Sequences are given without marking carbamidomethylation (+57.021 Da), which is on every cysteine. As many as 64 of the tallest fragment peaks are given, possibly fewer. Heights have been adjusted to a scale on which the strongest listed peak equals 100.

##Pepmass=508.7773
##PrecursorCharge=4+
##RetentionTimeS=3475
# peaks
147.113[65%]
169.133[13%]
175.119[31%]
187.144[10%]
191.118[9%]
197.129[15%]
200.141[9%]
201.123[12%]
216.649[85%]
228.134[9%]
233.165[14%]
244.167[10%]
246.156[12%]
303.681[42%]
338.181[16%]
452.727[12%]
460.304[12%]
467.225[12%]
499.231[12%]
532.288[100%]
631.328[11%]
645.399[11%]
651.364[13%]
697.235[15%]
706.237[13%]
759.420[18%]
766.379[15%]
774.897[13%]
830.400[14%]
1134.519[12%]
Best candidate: FIRDFKDTLHEEQLIK (fairly confident, 90%)
Molecular formula: C93H146N24O27
Precursor mass error: +0.6 ppm
Taxon: Streptococcus mutans
Measured neutral mass: 2031.080 Da
Residues whose order the peaks leave open: F1-D4, F5-H10
Fragment ions:
mz,ion
147.113,y1
187.144,y3^2
759.420,y6
532.288,b4
766.379,b12^2
830.400,b13^2
233.165,a2
467.225,int DTLH

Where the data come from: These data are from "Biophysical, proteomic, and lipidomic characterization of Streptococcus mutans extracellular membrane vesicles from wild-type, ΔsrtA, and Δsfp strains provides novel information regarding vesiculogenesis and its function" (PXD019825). The biological source of the sample is Streptococcus mutans serotype C. Experimental condition: material: cytoplasmic membrane; medium: Terleckyj defined medium; genotype: wild type. enzyme=trypsin. Spectra from Q Exactive HF.